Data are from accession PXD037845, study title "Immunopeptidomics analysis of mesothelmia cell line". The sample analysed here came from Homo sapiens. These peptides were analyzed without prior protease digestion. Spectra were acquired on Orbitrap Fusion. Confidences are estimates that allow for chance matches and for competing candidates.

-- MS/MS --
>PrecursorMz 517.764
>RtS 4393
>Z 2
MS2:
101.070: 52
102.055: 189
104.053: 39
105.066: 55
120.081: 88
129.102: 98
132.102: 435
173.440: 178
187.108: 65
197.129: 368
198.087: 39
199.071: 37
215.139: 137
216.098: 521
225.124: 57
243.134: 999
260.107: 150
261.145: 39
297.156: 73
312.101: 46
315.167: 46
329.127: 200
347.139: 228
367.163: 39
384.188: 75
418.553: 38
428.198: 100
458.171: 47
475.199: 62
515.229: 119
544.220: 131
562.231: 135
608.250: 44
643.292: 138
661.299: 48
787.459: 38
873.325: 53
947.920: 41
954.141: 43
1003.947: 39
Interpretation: SQMQSVIEL
Confidence: 0.99
Mods: none | Chemical formula: C43H75N11O16S | Calculated mass: 1033.5114 Da | Backbone bonds with an ion: 7 of 8 | Order taken from the database: S1-Q2
Labelled peaks: [(243.134, "y2-18"), (216.098, "b2"), (132.102, "y1"), (347.139, "b3"), (329.127, "b3-18"), (102.055, "E immonium"), (260.107, "internal QM"), (643.292, "b6-18"), (562.231, "b5"), (544.220, "b5-18"), (297.156, "internal QSV-18"), (187.108, "internal SV"), (475.199, "b4"), (101.070, "Q immonium"), (661.299, "b6"), (458.171, "b4-17"), (315.167, "internal QSV"), (104.053, "M immonium"), (198.087, "b2-18"), (261.145, "y2"), (199.071, "b2-17")]